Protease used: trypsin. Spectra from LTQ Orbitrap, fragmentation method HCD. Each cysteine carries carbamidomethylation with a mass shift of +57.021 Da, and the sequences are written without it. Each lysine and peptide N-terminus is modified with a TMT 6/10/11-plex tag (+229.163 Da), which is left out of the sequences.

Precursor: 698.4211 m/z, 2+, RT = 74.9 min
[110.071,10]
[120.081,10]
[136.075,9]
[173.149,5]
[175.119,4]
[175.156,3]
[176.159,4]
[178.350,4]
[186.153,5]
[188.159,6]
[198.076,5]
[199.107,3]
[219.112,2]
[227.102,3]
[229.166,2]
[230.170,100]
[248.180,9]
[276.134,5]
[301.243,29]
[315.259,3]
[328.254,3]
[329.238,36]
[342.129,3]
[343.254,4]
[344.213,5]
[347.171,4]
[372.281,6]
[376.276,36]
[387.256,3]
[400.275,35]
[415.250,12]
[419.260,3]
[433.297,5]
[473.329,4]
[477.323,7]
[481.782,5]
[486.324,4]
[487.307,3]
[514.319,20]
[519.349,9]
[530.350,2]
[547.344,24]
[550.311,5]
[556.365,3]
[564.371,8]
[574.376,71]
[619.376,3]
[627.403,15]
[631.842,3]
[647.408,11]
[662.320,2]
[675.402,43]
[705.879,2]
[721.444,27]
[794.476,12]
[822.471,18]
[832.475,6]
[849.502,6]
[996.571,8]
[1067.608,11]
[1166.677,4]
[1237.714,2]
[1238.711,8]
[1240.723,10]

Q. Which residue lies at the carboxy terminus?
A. Lysine, i.e. K.

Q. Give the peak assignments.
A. immonium F = 120.08; PT internal = 199.11; AF internal = 219.11; tag ion = 230.17; FQ internal = 276.13; a1+ = 301.24; b1+ = 329.24; AFQ internal = 347.17; a2+ = 372.28; y1+ = 376.28; b2+ = 400.28; y2+ = 477.32; a3+ = 519.35; b3+ = 547.34; y3-H2O+ = 556.37; y3+ = 574.38; a4+ = 647.41; b4+ = 675.40; y4+ = 721.44; a5+ = 794.48; b5+ = 822.47; y5-NH3+ = 832.48; y5+ = 849.50; y6+ = 996.57; y7+ = 1067.61

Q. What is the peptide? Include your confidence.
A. VAFQFPTK (99%)